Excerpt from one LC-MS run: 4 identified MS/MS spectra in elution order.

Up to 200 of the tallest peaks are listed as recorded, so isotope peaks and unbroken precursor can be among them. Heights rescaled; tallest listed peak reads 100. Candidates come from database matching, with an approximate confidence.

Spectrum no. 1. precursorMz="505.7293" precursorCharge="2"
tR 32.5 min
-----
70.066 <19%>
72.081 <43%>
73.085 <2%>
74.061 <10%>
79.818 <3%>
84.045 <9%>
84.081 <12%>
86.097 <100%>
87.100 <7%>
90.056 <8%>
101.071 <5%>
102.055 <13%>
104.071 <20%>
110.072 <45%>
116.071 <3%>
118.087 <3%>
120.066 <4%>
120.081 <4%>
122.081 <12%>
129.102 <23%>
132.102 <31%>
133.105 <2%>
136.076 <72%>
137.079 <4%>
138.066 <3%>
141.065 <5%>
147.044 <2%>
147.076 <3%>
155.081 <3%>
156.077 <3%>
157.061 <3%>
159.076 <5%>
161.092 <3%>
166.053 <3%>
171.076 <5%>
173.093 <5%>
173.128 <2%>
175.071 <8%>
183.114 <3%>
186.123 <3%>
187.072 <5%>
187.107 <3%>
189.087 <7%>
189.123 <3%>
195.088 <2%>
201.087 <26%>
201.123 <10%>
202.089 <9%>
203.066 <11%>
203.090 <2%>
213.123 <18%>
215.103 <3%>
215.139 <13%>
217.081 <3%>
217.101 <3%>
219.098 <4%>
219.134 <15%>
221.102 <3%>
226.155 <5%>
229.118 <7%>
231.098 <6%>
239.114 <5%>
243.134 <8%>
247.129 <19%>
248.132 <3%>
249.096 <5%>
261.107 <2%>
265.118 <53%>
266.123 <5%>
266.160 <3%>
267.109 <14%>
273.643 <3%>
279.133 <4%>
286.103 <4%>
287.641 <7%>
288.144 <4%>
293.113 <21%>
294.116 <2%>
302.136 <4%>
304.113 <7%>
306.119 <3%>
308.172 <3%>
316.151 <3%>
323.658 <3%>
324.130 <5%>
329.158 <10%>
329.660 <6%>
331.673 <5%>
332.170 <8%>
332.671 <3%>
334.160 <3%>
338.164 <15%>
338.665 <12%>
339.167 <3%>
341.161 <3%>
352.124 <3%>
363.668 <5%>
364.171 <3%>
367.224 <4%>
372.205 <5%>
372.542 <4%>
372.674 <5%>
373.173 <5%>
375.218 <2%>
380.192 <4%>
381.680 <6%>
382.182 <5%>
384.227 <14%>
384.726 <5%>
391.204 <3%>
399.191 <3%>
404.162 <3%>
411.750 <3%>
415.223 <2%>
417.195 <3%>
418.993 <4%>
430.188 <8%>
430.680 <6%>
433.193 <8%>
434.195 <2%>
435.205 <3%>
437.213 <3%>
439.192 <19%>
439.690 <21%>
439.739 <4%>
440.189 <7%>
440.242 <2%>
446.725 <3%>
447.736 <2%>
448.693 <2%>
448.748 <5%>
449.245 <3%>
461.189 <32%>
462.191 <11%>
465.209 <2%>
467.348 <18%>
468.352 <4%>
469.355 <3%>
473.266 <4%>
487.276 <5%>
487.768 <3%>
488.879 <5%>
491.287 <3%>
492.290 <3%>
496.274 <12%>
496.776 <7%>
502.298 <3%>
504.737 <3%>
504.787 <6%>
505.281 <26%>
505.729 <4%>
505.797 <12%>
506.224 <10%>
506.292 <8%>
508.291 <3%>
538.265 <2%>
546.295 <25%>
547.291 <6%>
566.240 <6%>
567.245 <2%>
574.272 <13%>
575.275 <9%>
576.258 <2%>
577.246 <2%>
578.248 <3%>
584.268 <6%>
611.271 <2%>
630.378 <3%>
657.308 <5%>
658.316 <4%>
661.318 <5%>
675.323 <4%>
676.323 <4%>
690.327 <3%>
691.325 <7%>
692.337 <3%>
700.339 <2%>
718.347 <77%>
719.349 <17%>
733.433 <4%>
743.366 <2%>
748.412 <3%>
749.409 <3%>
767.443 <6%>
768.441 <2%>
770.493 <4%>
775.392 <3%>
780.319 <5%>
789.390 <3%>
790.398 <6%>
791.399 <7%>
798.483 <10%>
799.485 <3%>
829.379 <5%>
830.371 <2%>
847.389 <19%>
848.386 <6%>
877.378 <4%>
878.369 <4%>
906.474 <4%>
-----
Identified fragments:
132.102 → y1 +L
219.134 → y2 +S
546.295 → y5 +GRN
718.347 → y7 +GD
847.389 → y8 +E
293.113 → b2 +YE
201.123 → y2-H2O
316.151 → y3-NH3
700.339 → y7-H2O
829.379 → y8-H2O
265.118 → a2
505.729 → precursor²⁺
329.158 → int DGR
84.045 → imm E-H2O
86.097 → imm L/I
102.055 → imm E
136.076 → imm Y
87.100 → imm L/I 13C
133.105 → y1 13C
137.079 → imm Y 13C
266.123 → a2 13C
294.116 → b2 13C
719.349 → y7 13C
848.386 → y8 13C
Proposed sequence: YEGDGRNSL
Probability: 99%

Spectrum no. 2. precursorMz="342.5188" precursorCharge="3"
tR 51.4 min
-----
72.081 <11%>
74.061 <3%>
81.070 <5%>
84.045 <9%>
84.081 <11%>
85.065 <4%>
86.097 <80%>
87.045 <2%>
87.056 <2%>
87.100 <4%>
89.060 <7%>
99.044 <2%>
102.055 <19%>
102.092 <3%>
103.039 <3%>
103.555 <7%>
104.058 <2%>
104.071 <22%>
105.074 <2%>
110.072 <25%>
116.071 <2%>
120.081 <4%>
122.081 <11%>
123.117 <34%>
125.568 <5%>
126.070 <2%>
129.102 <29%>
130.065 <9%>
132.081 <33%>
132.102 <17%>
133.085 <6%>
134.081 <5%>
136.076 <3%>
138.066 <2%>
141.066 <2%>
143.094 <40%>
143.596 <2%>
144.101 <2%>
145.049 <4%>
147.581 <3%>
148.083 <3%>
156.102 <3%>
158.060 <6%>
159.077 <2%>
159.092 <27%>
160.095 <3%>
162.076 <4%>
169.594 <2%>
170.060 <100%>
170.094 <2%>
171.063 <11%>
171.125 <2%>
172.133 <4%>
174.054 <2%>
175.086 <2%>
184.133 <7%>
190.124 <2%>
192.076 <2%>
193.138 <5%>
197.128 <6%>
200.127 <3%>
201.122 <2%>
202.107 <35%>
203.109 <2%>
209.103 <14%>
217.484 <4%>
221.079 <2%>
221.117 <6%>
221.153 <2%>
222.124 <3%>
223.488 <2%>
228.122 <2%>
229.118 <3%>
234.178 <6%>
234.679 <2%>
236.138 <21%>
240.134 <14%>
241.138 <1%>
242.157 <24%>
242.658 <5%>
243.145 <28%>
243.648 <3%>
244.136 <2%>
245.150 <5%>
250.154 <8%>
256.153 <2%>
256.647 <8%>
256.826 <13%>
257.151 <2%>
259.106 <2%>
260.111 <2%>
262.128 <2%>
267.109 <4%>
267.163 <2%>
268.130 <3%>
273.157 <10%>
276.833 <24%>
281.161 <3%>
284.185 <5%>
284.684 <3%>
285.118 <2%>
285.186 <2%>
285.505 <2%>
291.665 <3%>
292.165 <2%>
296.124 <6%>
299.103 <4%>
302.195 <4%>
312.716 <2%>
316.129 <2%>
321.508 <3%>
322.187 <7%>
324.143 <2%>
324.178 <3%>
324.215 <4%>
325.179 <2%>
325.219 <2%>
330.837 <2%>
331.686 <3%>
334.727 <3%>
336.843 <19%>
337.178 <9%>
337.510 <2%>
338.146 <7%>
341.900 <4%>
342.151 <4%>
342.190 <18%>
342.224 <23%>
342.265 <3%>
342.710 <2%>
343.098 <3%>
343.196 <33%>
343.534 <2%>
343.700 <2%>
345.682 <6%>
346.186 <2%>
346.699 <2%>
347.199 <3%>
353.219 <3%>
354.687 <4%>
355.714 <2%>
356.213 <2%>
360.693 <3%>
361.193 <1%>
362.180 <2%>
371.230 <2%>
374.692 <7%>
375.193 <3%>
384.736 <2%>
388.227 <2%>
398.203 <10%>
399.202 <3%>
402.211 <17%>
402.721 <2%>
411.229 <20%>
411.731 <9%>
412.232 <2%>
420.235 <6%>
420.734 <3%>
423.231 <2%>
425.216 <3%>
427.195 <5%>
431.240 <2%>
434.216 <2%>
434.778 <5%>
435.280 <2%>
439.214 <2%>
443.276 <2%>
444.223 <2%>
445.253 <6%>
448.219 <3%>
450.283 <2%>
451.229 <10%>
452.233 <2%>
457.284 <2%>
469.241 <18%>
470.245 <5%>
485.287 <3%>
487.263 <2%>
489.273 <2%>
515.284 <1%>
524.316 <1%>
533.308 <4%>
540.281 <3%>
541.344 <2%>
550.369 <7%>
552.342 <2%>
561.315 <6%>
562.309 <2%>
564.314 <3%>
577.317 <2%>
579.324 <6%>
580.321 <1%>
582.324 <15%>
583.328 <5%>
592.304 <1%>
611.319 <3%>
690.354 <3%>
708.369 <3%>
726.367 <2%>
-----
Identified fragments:
132.102 → y1 +L
398.203 → y3 +HE
469.241 → y4 +A
582.324 → y5 +I
291.665 → y5²⁺
355.714 → y6²⁺ +K
420.235 → y7²⁺ +E
316.129 → b2 +WE
444.223 → b3 +K
451.229 → y4-H2O
564.314 → y5-H2O
347.199 → y6-NH3²⁺
411.229 → y7-H2O²⁺
427.195 → b3-NH3
540.281 → b4-NH3
611.319 → b5-NH3
374.692 → b6-NH3²⁺
439.214 → b7-NH3²⁺
336.843 → precursor-NH3³⁺
322.187 → int IAH
338.146 → int AHE
353.219 → int EKI-H2O
371.230 → int EKI
450.283 → int KIAH
84.045 → imm E-H2O
84.081 → imm K-NH3
86.097 → imm L/I
102.055 → imm E
110.072 → imm H
159.092 → imm W
87.100 → imm L/I 13C
160.095 → imm W 13C
292.165 → y5²⁺ 13C
337.178 → precursor-NH3³⁺ 13C
337.510 → precursor-NH3³⁺ 13C2
356.213 → y6²⁺ 13C
375.193 → b6-NH3²⁺ 13C
399.202 → y3 13C
411.731 → y7-H2O²⁺ 13C
412.232 → y7-H2O²⁺ 13C2
420.734 → y7²⁺ 13C
452.233 → y4-H2O 13C
470.245 → y4 13C
583.328 → y5 13C
Proposed sequence: WEKIAHEL
Probability: 99%

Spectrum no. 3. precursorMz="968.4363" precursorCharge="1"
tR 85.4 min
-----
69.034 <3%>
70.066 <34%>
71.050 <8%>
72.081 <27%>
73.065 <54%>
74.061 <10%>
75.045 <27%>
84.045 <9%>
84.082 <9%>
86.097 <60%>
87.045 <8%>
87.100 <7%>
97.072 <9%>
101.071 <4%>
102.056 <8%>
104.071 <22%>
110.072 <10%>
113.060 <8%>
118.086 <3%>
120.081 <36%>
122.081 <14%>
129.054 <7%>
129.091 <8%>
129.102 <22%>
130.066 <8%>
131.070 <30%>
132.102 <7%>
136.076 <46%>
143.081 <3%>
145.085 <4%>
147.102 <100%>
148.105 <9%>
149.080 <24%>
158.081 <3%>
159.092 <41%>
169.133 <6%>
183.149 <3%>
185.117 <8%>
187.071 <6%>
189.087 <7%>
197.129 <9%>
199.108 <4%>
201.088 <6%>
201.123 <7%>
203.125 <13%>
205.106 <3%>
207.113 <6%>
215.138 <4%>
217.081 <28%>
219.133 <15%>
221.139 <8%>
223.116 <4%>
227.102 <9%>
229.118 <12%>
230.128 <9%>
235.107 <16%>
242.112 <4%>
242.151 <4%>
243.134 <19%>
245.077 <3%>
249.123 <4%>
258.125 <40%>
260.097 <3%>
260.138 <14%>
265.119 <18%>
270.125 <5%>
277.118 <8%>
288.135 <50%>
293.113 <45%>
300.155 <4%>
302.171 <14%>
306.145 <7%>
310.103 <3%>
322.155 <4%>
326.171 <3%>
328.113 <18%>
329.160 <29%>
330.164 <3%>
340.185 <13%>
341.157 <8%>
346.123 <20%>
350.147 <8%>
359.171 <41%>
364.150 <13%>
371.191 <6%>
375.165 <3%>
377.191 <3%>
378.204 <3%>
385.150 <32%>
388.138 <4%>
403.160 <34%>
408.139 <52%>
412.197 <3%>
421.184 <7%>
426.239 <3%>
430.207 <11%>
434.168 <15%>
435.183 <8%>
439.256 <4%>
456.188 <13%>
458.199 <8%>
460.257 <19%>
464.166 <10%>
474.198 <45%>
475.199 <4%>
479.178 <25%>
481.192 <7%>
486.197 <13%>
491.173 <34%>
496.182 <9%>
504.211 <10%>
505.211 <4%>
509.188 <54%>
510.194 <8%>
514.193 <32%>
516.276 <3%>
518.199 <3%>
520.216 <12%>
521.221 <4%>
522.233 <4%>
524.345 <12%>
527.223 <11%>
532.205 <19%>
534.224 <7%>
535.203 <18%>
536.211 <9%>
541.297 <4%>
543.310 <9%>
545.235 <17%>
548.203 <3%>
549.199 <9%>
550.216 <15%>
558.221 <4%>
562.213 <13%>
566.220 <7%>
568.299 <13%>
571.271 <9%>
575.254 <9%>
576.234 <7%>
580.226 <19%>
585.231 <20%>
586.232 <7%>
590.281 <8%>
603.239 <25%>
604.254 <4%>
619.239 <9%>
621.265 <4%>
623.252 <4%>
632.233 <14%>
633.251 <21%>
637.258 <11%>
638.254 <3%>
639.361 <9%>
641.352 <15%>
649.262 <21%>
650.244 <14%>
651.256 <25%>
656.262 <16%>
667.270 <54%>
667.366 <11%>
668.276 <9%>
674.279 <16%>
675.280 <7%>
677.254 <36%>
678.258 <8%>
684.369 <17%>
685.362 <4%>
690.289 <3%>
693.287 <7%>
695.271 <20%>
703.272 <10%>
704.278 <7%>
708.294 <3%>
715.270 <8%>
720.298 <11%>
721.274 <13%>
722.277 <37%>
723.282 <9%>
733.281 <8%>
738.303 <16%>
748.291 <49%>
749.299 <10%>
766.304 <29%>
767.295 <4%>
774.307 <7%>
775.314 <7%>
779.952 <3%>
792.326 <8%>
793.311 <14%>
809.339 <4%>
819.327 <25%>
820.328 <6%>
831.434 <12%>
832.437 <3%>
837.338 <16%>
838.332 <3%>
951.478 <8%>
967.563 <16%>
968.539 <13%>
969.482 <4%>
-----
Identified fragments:
132.102 → y1 +L
460.257 → y4 +WAA
293.113 → b2 +YE
408.139 → b3 +D
509.188 → b4 +T
695.271 → b5 +W
766.304 → b6 +A
837.338 → b7 +A
491.173 → b4-H2O
677.254 → b5-H2O
748.291 → b6-H2O
819.327 → b7-H2O
265.119 → a2
481.192 → a4
667.270 → a5
328.113 → int EDT-H2O
329.160 → int WAA
346.123 → int EDT
359.171 → int TWA
385.150 → int DTW-H2O
403.160 → int DTW
430.207 → int TWAA
474.198 → int DTWA
532.205 → int EDTW
74.061 → imm T
84.045 → imm E-H2O
86.097 → imm L/I
102.056 → imm E
136.076 → imm Y
159.092 → imm W
87.100 → imm L/I 13C
330.164 → int WAA 13C
475.199 → int DTWA 13C
510.194 → b4 13C
668.276 → a5 13C
678.258 → b5-H2O 13C
749.299 → b6-H2O 13C
820.328 → b7-H2O 13C
Proposed sequence: YEDTWAAL
Probability: 99%

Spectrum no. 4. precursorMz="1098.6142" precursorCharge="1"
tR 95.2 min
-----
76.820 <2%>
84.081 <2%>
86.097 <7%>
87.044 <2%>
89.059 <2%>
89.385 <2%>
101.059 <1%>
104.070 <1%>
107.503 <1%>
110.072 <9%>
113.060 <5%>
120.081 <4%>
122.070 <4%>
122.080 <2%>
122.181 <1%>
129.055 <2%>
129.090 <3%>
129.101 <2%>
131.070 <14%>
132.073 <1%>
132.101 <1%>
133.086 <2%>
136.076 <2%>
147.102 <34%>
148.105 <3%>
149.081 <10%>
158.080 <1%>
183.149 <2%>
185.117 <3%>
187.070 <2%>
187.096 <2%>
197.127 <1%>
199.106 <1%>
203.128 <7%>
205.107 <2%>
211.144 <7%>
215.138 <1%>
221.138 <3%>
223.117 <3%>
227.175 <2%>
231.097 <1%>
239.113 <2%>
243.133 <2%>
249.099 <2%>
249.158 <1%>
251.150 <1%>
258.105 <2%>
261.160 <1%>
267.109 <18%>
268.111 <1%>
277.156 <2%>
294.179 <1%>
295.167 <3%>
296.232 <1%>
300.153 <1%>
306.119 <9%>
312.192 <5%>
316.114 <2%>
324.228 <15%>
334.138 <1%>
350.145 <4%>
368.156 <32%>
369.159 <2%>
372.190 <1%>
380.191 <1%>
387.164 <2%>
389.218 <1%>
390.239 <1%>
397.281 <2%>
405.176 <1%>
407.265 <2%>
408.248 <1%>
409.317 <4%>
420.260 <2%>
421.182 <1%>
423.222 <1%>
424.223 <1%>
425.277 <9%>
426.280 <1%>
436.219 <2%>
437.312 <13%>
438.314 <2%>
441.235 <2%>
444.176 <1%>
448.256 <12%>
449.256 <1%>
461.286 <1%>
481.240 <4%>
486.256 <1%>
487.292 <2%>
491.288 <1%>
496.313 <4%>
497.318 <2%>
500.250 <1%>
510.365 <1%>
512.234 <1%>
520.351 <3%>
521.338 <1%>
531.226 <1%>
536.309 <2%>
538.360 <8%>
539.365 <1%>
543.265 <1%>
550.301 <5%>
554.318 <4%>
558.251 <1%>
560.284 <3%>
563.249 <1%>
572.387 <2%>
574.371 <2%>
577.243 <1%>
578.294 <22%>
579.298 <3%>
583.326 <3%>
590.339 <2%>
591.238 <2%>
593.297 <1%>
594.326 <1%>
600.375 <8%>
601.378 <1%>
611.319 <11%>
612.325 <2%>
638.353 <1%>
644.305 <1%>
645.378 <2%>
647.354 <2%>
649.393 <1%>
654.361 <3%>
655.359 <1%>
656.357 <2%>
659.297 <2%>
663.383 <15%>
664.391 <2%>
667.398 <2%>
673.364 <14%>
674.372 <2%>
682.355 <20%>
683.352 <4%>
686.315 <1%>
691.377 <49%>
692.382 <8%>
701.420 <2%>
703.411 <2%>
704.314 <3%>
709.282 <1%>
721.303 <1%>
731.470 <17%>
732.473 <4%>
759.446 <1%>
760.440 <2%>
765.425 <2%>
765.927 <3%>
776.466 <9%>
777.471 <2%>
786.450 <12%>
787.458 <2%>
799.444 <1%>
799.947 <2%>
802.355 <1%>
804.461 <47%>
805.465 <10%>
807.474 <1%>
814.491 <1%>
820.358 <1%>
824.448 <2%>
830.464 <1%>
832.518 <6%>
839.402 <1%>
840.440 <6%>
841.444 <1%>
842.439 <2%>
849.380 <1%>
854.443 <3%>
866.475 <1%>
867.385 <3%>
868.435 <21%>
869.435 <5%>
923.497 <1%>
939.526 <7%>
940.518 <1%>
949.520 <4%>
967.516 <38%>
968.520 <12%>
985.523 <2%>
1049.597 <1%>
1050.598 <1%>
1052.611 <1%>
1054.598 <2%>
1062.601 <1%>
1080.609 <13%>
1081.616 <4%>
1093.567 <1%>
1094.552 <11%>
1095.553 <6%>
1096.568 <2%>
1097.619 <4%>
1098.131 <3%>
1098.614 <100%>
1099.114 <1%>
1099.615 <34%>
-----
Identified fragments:
132.101 → y1 +L
295.167 → y2 +Y
408.248 → y3 +I
521.338 → y4 +I
731.470 → y6 +PL
832.518 → y7 +T
267.109 → b2 +HE
368.156 → b3 +T
578.294 → b5 +PL
691.377 → b6 +I
804.461 → b7 +I
967.516 → b8 +Y
277.156 → y2-H2O
390.239 → y3-H2O
560.284 → b5-H2O
673.364 → b6-H2O
786.450 → b7-H2O
949.520 → b8-H2O
239.113 → a2
550.301 → a5
663.383 → a6
776.466 → a7
939.526 → a8
1080.609 → precursor-H2O
1098.614 → precursor
183.149 → int PL-CO
199.106 → int TP
211.144 → int PL
227.175 → int LI
231.097 → int ET
294.179 → int TPL-H2O
312.192 → int TPL
324.228 → int PLI
425.277 → int TPLI
437.312 → int PLII
441.235 → int ETPL
600.375 → int PLIIY
86.097 → imm L/I
110.072 → imm H
136.076 → imm Y
268.111 → b2 13C
369.159 → b3 13C
426.280 → int TPLI 13C
438.314 → int PLII 13C
579.298 → b5 13C
601.378 → int PLIIY 13C
664.391 → a6 13C
674.372 → b6-H2O 13C
692.382 → b6 13C
732.473 → y6 13C
777.471 → a7 13C
787.458 → b7-H2O 13C
805.465 → b7 13C
968.520 → b8 13C
1081.616 → precursor-H2O 13C
1099.615 → precursor 13C
Proposed sequence: HETPLIIYL
Probability: 90%

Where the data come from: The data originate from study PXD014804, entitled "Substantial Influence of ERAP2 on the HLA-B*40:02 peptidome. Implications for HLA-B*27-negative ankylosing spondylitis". Species: Homo sapiens. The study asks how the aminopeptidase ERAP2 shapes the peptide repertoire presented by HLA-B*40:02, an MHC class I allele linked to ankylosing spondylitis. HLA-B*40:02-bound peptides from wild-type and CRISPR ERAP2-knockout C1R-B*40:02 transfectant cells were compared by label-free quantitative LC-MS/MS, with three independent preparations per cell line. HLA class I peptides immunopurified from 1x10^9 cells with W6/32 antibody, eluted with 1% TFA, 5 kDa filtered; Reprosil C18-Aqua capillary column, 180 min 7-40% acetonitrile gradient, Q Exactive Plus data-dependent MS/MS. Conditions of this sample: strain: HMy2.C1R transfected with HLA-B*40:02; material: B lymphoblastoid cells; extract: HLA class I-bound peptides (W6/32 immunoaffinity, acid elution). Keep in mind that nobody digested this sample with a protease before measuring it. Fragment ions were generated by HCD.